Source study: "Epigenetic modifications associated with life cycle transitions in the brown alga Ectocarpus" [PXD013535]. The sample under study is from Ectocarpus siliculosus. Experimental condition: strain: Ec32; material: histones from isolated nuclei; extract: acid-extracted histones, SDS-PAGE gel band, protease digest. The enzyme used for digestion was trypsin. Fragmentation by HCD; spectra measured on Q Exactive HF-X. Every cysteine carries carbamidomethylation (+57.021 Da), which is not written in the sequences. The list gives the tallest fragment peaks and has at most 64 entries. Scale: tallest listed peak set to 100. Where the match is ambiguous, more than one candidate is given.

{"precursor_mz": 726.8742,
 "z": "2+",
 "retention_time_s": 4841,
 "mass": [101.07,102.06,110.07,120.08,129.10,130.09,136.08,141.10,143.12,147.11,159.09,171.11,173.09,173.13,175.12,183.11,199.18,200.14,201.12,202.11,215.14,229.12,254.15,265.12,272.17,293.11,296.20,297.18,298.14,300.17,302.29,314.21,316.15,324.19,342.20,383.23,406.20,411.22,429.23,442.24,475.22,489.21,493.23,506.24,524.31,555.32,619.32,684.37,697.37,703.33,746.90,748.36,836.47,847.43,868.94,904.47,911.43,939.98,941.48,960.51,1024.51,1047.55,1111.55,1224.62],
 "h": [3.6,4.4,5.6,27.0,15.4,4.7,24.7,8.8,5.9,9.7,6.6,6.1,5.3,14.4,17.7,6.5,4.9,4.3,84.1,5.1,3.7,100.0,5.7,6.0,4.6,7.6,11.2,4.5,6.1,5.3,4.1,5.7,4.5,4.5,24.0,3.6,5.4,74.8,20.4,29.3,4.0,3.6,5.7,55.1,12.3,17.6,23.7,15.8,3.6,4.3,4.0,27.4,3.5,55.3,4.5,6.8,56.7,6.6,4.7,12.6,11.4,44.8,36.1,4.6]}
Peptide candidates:
1) DLISIYELPSM[Oxidation]R [99%]
Chemical formula: C64H105N15O21S | Calculated mass: 1451.7330 Da | Precursor mass error: +0.6 ppm | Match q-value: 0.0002 | Protein: Eukaryotic translation initiation factor 3 subunit B (EIF3b, D7FKV7) | Organism: Ectocarpus siliculosus | Observed mass: 1451.734 Da
Matched peaks: {"175.12": "y1", "506.24": "y4", "619.32": "y5", "748.36": "y6", "911.43": "y7", "1024.51": "y8", "1111.55": "y9", "1224.62": "y10", "229.12": "b2", "342.20": "b3", "429.23": "b4", "442.24": "y4-CH4SO", "489.21": "y4-NH3", "555.32": "y5-CH4SO", "684.37": "y6-CH4SO", "847.43": "y7-CH4SO", "960.51": "y8-CH4SO", "1047.55": "y9-CH4SO", "324.19": "b3-H2O", "411.22": "b4-H2O", "524.31": "b5-H2O", "201.12": "a2", "314.21": "a3", "265.12": "int. YE-CO", "293.11": "int. YE", "406.20": "int. IYE", "493.23": "int. SIYE", "102.06": "imm E", "136.08": "imm Y"}